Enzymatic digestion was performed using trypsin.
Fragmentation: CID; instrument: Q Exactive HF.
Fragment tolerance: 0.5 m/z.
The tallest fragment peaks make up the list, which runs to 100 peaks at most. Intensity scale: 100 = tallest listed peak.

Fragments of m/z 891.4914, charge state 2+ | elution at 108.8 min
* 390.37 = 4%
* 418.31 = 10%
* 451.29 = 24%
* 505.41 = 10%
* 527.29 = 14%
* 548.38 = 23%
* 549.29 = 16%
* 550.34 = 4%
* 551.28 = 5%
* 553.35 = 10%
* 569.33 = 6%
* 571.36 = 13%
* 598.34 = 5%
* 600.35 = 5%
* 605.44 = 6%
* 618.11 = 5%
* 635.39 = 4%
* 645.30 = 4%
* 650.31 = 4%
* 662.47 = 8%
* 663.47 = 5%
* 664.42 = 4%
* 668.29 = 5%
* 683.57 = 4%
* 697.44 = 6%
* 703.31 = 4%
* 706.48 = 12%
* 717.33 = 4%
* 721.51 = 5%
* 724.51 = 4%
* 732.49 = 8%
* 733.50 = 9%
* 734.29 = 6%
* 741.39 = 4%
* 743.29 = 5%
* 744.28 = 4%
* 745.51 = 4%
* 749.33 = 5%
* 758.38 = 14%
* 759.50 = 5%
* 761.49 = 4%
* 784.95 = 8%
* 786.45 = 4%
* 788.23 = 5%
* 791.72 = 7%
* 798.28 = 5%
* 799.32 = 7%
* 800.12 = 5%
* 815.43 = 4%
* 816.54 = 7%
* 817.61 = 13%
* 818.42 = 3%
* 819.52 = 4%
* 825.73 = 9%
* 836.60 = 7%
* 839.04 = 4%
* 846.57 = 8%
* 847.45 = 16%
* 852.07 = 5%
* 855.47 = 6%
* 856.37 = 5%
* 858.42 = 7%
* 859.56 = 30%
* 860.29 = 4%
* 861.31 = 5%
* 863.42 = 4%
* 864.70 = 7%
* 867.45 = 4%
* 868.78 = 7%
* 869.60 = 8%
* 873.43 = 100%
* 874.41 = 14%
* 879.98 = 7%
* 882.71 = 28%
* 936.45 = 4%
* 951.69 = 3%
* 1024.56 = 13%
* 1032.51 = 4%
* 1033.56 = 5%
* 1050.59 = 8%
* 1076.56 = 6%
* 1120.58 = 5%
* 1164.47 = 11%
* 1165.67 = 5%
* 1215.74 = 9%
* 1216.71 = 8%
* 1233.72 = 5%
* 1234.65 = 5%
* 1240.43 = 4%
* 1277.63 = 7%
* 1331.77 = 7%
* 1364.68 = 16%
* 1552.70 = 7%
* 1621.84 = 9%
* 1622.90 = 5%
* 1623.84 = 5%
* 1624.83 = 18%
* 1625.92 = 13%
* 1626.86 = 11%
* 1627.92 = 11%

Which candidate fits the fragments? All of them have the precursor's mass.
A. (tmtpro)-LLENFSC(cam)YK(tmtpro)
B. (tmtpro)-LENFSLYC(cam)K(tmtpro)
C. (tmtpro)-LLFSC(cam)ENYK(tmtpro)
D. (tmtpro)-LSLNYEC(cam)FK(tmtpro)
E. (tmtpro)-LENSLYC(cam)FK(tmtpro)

Answer: D

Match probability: 0.99
Identified fragments:
* 451.29 = y1
* 598.34 = y2
* 758.38 = y3
* 1050.59 = y5
* 1164.47 = y6
* 1277.63 = y7
* 1364.68 = y8
* 418.31 = b1
* 505.41 = b2
* 732.49 = b4
* 1024.56 = b6
* 1331.77 = b8
* 741.39 = y3-17
* 1032.51 = y5-18
* 1033.56 = y5-17
* 600.35 = b3-18
* 390.37 = a1
* 882.71 = precursor-18^2+
* 759.50 = y3 M+1
* 1165.67 = y6 M+1